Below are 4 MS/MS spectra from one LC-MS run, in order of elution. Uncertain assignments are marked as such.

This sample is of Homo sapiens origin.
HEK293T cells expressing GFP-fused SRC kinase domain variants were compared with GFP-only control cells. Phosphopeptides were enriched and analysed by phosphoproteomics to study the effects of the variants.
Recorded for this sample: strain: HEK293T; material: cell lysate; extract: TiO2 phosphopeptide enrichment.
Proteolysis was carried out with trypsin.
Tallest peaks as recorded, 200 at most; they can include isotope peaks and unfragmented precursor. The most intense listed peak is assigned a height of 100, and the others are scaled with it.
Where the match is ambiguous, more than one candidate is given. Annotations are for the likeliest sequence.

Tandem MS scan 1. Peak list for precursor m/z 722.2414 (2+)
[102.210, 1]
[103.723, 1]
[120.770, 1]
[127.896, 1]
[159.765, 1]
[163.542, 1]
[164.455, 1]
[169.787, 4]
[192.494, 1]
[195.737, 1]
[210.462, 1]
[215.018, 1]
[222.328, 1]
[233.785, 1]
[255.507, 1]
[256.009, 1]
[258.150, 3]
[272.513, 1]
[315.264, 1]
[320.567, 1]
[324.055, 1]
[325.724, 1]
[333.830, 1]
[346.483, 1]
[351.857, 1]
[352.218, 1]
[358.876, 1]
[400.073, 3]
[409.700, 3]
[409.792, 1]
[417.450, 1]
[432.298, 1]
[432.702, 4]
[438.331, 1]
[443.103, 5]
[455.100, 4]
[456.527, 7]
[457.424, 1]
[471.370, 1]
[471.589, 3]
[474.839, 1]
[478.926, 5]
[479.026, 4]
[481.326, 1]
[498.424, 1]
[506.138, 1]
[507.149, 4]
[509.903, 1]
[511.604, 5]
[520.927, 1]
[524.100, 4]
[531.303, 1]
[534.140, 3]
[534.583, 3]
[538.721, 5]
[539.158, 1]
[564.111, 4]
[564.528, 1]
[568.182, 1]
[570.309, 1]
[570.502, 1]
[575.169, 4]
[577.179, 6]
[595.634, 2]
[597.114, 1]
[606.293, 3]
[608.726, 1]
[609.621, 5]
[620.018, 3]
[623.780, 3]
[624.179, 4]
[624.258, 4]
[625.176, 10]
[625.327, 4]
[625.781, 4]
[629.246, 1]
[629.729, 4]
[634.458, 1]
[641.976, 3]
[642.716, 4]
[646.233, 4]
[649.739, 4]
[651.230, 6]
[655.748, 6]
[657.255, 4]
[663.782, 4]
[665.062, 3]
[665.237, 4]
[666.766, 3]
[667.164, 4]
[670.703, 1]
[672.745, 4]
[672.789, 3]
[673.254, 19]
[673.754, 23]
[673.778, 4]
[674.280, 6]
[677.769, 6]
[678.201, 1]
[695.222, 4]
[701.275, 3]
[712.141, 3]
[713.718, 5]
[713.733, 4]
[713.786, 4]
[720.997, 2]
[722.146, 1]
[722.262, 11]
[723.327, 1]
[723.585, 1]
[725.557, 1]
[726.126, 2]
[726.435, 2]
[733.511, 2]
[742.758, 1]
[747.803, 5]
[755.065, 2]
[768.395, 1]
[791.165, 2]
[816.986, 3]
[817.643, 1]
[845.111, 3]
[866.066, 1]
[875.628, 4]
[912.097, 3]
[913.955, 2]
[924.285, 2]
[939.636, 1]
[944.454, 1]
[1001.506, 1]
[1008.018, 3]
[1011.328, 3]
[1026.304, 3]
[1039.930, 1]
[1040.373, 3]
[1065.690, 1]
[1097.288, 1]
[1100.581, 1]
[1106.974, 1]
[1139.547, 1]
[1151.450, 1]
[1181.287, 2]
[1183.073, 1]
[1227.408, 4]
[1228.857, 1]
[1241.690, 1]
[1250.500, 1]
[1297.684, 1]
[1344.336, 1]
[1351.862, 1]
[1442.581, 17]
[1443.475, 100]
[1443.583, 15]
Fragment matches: 924.29 y6, 1011.33 y7, 1227.41 y9, 657.26 b6, 534.14 b8++, 258.15 y2-H2O, 629.73 y10-H3PO4++, 673.25 p-H3PO4++, 713.73 p-NH3++, 1443.48 p, 673.75 p-H3PO4++ iso1
Top candidate: SEESSHY[Phospho]S[Phospho]TEK
Estimated confidence: 0.45
Other candidates: SEESSHY[Phospho]ST[Phospho]EK, 0.30; SEESSHYS[Phospho]T[Phospho]EK, 0.15
The peaks do not settle the modification site.

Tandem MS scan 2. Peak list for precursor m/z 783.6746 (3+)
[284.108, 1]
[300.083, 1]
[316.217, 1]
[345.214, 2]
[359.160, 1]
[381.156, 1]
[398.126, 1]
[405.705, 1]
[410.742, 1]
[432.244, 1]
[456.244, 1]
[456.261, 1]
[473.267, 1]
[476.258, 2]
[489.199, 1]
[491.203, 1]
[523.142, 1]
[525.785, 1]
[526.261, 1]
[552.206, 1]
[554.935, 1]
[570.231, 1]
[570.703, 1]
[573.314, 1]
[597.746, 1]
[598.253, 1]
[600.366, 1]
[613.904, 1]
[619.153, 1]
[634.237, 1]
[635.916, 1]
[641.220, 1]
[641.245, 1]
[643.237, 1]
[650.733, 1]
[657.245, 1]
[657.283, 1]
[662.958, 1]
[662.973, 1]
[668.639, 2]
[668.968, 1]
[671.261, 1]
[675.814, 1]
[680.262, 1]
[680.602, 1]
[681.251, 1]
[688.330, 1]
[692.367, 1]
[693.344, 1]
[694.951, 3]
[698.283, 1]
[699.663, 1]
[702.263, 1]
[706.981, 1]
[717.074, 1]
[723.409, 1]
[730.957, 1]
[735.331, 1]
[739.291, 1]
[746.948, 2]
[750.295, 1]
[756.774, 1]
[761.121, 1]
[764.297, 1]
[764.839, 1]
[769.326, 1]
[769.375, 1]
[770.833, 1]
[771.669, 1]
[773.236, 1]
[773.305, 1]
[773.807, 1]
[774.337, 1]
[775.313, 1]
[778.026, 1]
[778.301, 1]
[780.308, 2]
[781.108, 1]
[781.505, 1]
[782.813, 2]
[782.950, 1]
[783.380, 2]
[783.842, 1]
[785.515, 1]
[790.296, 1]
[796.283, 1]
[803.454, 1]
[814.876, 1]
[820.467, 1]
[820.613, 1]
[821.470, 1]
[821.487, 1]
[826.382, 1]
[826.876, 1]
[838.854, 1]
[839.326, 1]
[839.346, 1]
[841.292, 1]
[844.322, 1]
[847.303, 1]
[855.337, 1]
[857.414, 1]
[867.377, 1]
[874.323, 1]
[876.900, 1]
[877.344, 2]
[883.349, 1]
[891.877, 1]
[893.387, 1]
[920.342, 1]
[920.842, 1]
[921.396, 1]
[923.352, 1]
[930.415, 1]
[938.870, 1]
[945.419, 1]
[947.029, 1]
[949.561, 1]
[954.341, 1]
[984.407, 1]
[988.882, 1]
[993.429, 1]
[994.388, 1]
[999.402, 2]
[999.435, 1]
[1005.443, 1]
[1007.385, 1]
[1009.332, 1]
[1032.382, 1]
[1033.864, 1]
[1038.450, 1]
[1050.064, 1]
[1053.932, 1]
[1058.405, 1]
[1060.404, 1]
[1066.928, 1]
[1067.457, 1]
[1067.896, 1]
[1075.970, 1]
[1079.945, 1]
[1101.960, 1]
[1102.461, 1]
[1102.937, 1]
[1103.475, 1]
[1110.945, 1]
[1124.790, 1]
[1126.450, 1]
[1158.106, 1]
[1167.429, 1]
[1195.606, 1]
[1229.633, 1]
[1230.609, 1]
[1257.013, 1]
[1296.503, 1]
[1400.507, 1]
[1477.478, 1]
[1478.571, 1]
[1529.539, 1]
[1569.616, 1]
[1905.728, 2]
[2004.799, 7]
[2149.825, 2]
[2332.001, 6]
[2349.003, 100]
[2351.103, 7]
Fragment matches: 345.21 y3, 473.27 y4, 723.41 y6, 820.47 y7, 410.74 y7++, 525.79 y9++, 675.81 y11++, 826.38 y14++, 876.90 y15++, 945.42 y16++, 698.28 b6, 999.40 b9, 1400.51 b12, 1529.54 b13, 938.87 b16++, 2004.80 b17, 1101.96 b19++, 456.24 y4-NH3, 774.34 y13-NH3++, 993.43 y17-H2O++, 680.26 b6-H2O, 681.25 b6-NH3, 491.20 b9-H2O++, 641.22 b11-H2O++, 994.39 b17-NH3++, 2349.00 p, 821.47 y7 iso1, 1102.46 b19++ iso1
Top candidate: DTENHTSVDGY[Phospho]TEPHIQPTK
Estimated confidence: 0.85
Other candidates: DTENHTSVDGYT[Phospho]EPHIQPTK, 0.05
The peaks do not settle the modification site.

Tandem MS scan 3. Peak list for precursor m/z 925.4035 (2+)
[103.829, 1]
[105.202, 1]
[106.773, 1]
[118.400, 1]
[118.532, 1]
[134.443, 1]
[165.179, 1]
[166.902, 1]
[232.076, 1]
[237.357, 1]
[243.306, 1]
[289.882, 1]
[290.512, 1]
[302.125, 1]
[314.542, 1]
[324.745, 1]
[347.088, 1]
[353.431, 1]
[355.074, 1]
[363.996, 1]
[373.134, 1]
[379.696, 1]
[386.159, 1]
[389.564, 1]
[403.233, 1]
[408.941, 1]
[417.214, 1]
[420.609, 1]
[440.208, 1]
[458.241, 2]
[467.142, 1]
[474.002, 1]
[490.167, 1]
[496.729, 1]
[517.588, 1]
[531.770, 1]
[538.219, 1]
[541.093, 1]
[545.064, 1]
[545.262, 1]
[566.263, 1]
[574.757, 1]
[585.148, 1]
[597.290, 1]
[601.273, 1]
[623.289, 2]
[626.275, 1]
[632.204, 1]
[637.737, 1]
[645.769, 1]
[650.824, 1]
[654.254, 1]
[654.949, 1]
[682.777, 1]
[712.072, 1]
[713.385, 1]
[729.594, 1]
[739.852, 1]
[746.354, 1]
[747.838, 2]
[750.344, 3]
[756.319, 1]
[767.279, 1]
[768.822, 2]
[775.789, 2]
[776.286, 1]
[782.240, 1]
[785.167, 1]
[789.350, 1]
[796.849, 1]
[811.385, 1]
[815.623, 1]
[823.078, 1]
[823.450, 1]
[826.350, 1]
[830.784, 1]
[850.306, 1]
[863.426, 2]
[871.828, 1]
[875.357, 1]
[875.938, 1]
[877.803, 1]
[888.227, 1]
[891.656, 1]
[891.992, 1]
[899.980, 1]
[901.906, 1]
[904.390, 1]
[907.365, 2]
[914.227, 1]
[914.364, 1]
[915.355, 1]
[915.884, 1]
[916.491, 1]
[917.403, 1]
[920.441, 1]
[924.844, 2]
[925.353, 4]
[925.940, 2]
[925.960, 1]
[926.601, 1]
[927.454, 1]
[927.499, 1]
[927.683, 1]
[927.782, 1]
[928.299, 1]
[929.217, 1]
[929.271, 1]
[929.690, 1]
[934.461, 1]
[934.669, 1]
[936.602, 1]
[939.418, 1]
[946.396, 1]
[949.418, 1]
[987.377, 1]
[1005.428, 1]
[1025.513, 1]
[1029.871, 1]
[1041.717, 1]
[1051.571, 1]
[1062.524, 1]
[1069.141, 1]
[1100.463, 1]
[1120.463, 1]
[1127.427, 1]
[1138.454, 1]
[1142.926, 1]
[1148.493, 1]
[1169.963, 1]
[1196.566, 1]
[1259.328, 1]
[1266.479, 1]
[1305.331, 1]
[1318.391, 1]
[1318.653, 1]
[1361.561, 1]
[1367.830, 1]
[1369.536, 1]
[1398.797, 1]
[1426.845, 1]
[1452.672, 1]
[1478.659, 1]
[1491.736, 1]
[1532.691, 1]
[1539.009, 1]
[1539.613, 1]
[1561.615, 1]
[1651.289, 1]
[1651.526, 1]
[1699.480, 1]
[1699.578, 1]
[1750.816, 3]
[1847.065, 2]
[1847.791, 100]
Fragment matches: 750.34 y6, 863.43 y7, 934.46 y8, 1062.52 y9, 531.77 y9++, 545.26 b5, 987.38 b8, 1100.46 b9
Top candidate: GKETEY[Phospho]QALQETNMK
Estimated confidence: 0.60

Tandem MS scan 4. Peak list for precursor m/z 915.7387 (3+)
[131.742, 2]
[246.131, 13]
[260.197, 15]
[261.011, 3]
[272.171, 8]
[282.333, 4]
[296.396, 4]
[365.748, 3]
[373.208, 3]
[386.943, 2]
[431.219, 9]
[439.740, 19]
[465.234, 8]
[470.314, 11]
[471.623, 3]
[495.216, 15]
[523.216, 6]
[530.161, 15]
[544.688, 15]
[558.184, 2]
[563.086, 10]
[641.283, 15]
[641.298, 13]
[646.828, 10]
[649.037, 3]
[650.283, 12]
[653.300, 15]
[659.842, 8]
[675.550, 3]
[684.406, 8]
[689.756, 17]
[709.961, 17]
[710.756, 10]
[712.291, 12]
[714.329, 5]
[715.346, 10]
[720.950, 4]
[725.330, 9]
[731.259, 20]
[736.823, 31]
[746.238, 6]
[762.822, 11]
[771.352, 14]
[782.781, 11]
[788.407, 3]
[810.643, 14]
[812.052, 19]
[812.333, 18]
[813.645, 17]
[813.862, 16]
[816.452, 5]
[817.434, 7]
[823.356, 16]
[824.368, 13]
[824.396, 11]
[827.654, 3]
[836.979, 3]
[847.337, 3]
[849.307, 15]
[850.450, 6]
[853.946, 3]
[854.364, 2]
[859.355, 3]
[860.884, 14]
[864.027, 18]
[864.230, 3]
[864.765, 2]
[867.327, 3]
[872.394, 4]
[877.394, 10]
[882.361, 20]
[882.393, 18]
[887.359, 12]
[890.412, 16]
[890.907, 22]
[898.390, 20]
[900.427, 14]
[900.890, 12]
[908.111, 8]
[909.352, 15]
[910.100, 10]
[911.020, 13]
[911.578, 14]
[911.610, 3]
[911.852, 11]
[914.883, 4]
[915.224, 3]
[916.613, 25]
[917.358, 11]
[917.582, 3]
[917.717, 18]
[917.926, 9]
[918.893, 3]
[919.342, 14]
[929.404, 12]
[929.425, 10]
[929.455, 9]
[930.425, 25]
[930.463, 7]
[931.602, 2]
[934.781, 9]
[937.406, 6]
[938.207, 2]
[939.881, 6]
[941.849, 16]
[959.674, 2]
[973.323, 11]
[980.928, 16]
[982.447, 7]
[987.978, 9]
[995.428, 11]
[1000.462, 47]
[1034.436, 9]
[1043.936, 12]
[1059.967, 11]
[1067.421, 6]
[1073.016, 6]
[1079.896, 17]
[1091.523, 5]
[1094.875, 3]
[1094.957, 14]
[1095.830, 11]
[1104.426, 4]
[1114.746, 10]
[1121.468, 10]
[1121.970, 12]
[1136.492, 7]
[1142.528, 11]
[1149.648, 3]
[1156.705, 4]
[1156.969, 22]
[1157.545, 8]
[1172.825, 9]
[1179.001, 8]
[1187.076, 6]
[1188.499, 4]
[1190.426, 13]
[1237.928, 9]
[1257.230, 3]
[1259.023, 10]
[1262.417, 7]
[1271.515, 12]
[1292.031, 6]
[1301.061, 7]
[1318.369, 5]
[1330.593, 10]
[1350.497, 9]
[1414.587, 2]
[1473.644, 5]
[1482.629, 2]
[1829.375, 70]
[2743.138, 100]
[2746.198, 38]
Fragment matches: 373.21 y3, 714.33 y6, 771.35 y7, 872.39 y8, 929.43 y9, 1000.46 y10, 995.43 y18++, 736.82 b14++, 937.41 b18++, 982.45 y10-H2O, 641.28 b12-NH3++
Top candidate: ASGKVDPTY[Phospho]GLESSC[Carbamidomethyl]IAGTGPDEPEK
Estimated confidence: 0.55